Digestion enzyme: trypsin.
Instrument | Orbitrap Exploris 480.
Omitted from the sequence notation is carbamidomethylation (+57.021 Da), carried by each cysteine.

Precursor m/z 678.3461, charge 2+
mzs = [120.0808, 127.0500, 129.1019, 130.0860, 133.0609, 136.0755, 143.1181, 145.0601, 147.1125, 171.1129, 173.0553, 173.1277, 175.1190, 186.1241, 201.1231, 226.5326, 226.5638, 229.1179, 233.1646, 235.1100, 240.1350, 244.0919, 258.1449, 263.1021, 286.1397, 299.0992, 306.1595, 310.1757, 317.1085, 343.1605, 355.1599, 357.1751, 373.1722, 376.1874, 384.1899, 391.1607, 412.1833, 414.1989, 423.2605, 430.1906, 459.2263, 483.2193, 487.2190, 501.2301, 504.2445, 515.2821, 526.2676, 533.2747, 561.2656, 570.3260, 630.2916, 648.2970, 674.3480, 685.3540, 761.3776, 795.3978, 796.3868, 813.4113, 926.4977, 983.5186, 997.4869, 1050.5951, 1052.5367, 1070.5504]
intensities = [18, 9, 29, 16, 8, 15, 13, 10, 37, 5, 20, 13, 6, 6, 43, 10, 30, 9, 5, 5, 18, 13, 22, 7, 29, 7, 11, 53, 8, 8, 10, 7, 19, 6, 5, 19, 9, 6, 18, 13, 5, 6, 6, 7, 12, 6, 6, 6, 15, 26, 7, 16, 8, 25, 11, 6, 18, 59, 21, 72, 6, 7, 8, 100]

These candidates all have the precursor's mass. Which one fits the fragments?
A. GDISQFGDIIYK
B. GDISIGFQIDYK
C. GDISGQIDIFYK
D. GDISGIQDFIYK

Candidate D. b and y ions that find a matching peak: 10 for A, 8 for B, 11 for C and 13 for D.

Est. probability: 99%
Labelled peaks:
mz,ion
1070.5504,y(9)
983.5186,y(8)
813.4113,y(6)
310.1757,y(2)
201.1231,int IS
147.1125,y(1)
286.1397,b(3)
129.1019,y(1)-H2O
570.3260,y(4)
685.3540,y(5)
258.1449,a(3)
926.4977,y(7)
173.0553,b(2)
391.1607,int QDF
373.1722,b(4)
120.0808,Imm-F
423.2605,y(3)
796.3868,y(6)-NH3
130.0860,y(1)-NH3
136.0755,Imm-Y
430.1906,b(5)
173.1277,int IS-CO
244.0919,int QD
143.1181,int GI-CO
504.2445,int IQDF
145.0601,a(2)
355.1599,b(4)-H2O
229.1179,int DI
412.1833,b(5)-H2O
1052.5367,y(9)-H2O
263.1021,int DF
357.1751,int IQD
376.1874,int DFI
414.1989,int GIQD
795.3978,y(6)-H2O
171.1129,int GI